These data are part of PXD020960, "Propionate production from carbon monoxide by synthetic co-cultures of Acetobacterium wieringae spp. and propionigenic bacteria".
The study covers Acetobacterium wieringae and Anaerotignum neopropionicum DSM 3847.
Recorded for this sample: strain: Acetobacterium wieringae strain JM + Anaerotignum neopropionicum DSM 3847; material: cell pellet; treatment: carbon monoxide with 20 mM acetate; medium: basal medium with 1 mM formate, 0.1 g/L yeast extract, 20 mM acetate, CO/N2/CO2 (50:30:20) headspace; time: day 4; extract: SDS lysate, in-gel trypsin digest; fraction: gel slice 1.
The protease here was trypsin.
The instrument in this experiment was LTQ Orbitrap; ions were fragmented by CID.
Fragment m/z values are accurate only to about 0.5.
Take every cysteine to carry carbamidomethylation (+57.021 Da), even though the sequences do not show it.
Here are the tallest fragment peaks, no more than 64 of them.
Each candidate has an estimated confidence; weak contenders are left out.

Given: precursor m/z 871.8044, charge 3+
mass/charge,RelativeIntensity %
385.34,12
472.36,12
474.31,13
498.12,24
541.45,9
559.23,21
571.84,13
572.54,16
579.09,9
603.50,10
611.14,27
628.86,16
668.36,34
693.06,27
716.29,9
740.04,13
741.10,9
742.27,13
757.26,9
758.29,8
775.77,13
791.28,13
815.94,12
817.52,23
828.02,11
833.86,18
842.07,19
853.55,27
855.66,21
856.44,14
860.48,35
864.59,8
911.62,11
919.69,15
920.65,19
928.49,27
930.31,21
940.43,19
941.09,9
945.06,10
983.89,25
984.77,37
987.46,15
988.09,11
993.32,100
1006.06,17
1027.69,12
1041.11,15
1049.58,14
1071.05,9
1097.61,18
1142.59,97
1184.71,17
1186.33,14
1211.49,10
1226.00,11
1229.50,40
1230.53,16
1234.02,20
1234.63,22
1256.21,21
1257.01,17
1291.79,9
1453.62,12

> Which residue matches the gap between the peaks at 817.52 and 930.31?
Gap of 112.79 observed, consistent with residue mass 113.08 for leucine or isoleucine (L/I).

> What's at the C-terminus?
K, lysine.

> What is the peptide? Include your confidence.
* EICLLEQPFVKNPDLTIEDLVK: confident, 99%

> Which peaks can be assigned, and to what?
474.31: y4
498.12: b4-H2O
571.84: y10²⁺
628.86: y11²⁺
693.06: y12²⁺
716.29: y6
742.27: y13²⁺
791.28: y20³⁺
815.94: y14²⁺
817.52: y7
864.59: y15²⁺
928.49: y16²⁺
930.31: y8
940.43: b16-H2O²⁺
993.32: y17²⁺
1006.06: b17²⁺
1049.58: y18²⁺
1142.59: y10
1184.71: b20²⁺
1186.33: y20²⁺
1211.49: b10-H2O
1229.50: b10
1230.53: b10 isotope

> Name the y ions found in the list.
y4, y6, y7, y8, y10, y11, y12, y13, y14, y15, y16, y17, y18 and y20.

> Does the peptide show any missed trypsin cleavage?
1 missed, following K11.